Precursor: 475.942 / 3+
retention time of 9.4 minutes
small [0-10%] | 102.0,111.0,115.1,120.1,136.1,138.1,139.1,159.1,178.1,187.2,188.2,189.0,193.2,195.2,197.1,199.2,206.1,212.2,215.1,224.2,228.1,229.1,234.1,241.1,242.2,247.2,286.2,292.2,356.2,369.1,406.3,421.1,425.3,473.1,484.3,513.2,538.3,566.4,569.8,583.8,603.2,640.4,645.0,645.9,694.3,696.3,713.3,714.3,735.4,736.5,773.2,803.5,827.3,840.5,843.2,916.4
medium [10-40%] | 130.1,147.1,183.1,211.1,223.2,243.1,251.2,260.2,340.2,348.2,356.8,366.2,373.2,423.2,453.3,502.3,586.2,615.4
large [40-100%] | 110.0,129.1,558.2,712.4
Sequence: HLDGYKPLELLK
Estimated probability: 99%
PTMs: none
Formula: C67H108N16O18
Theoretical neutral mass: 1424.8028 Da
Explained intensity: 66%
Bonds covered: 10 of 11
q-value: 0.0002
Measured neutral mass: 1424.804 Da
Order not fixed by the main ion series: H1-L2
Fragment assignments:
* 147.1 = y1 +K
* 260.2 = y2 +L
* 373.2 = y3 +L
* 187.2 = y3^2+
* 502.3 = y4 +E
* 615.4 = y5 +L
* 712.4 = y6 +P
* 356.8 = y6^2+
* 840.5 = y7 +K
* 421.1 = y7^2+
* 251.2 = b2 +HL
* 366.2 = b3 +D
* 423.2 = b4 +G
* 586.2 = b5 +Y
* 714.3 = b6 +K
* 406.3 = b7^2+ +P
* 583.8 = b10^2+ +LEL
* 129.1 = y1-H2O
* 243.1 = y2-NH3
* 484.3 = y4-H2O
* 223.2 = a2
* 558.2 = a5
* 110.0 = imm. H
* 136.1 = imm. Y
* 713.3 = y6 iso1

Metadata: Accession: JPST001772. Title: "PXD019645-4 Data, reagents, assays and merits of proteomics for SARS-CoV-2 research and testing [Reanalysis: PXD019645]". The enzyme used for digestion was trypsin. Spectra from Orbitrap Fusion Lumos. Fragment masses are of low resolution, good to about 0.5 m/z.